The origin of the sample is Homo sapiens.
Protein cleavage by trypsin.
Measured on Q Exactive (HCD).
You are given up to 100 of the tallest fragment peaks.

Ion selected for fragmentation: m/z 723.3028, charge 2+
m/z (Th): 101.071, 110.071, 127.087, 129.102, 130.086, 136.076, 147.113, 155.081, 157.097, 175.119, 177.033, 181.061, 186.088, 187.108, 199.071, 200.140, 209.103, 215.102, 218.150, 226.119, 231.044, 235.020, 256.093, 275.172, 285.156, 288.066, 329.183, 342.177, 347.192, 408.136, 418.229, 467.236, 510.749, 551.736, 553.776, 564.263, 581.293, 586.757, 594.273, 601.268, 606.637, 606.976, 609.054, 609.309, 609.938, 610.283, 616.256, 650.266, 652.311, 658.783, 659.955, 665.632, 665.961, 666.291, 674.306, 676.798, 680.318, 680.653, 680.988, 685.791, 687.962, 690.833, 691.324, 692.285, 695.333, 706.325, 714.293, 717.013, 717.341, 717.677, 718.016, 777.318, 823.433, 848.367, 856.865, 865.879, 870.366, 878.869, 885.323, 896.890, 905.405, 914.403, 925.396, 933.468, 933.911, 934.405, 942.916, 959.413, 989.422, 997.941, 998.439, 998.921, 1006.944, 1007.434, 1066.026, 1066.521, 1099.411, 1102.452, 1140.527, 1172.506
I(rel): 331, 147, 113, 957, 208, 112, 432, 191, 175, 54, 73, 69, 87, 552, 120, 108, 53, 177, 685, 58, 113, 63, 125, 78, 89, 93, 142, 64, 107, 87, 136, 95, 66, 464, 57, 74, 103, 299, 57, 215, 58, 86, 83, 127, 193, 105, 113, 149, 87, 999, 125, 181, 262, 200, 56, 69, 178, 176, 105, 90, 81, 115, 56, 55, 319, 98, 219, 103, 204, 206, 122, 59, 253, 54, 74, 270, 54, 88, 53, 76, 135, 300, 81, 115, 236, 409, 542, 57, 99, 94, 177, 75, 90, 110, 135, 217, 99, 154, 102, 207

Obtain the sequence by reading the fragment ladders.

The 2+ precursor at m/z 723.3028 corresponds to a neutral mass of 1444.591 Da.

y series | from C-terminus | start H2O + H+ (19.018):
y1 147.113: +128.095 = K
y2 218.150: +71.037 = A
y3 347.192: +129.042 = E
y4 418.229: +71.037 = A
y5 581.293: +163.064 = Y
y6 695.333: +114.040 = N
y7 823.433: +128.100 = K
Between the last y ion and the whole peptide (MH+): 622.17 = a stretch that the mass alone does not identify

From a start of one proton (1.007), the b ions read from the N-terminal end:
b2 215.102: +214.095 = maybe D + V; order not shown
b ion 1099.411: +884.309 = a stretch that the mass alone does not identify
From: last b ion; to: whole peptide (MH+ - H2O); difference: 328.18 = a stretch that the mass alone does not identify

The complement of y 823.433 lies 408.07 from b 215.102: C(+305.07)

The steps fix [gap 214.095]C(+305.07)KNYAEAK, where a mass stands for residues that they leave open.

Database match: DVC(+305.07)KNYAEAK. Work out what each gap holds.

The gap of 214.095 is DV, calculated 214.095.
The whole peptide comes to 1444.596 Da, against 1444.591 measured.

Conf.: 0.90
Annotation: 129.10 = y1-H2O | 130.09 = y1-NH3 | 136.08 = Y immonium | 147.11 = y1 | 187.11 = a2 | 200.14 = y2-H2O | 215.10 = b2 | 218.15 = y2 | 329.18 = y3-H2O | 347.19 = y3 | 418.23 = y4 | 564.26 = y5-NH3 | 581.29 = y5 | 616.26 = y8++ | 695.33 = y6 | 714.29 = prec-H2O++ | 823.43 = y7 | 1099.41 = b7